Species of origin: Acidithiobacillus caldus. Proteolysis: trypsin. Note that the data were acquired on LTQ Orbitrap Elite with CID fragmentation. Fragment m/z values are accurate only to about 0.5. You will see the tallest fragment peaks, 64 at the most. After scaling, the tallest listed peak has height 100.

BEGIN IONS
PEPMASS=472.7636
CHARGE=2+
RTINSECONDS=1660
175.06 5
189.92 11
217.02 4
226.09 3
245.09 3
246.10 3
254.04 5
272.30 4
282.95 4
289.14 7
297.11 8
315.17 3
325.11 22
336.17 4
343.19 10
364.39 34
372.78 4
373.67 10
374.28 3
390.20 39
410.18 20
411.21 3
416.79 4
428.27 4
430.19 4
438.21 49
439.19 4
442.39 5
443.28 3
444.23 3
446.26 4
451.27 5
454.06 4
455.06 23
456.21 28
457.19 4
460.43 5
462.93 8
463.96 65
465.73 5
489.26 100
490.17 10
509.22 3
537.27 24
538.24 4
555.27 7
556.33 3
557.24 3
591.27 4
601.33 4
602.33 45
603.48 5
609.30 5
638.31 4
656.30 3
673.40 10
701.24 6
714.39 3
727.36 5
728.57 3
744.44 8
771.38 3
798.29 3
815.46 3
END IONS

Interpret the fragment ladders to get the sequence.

From precursor m/z 472.7636 and charge 2+, the neutral mass comes to 943.513 Da.

y series from the C-terminal end, starting value H2O + H+ (19.018):
y1 175.06: +156.04 = R
y2 289.14: +114.08 = N
y3 390.20: +101.06 = T
y4 489.26: +99.06 = V
y5 602.33: +113.07 = L/I
y6 673.40: +71.07 = A
y7 744.44: +71.04 = A
y8 815.46: +71.02 = A
MH+ exceeds the last y ion by 129.06, corresponding to E

b series read N-terminus first; origin at a proton (1.007):
b 343.19: +342.18 = a gap that may be R + W (this step gives no order)
b 456.21: +113.02 = L/I
b 555.27: +99.06 = V
b 656.30: +101.03 = T
The whole peptide (MH+ - H2O) lies 270.21 above the last b ion, matching a gap that may be N + R (this step gives no order)

The peptide comes out as EAAAIVTNR, calculated mass 943.509 Da. Caveat: nothing in these steps tells L from I.

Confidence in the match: 99%
Explained peaks: 175.06 y1 | 254.04 b3-H2O | 289.14 y2 | 315.17 a4 | 325.11 b4-H2O | 343.19 b4 | 390.20 y3 | 428.27 a5 | 438.21 b5-H2O | 439.19 b5-H2O M+1 | 456.21 b5 | 457.19 b5 M+1 | 463.96 precursor-H2O++ | 489.26 y4 | 490.17 y4 M+1 | 537.27 b6-H2O | 538.24 b6-H2O M+1 | 555.27 b6 | 556.33 b6 M+1 | 602.33 y5 | 603.48 y5 M+1 | 638.31 b7-H2O | 656.30 b7 | 673.40 y6 | 727.36 y7-NH3 | 744.44 y7 | 815.46 y8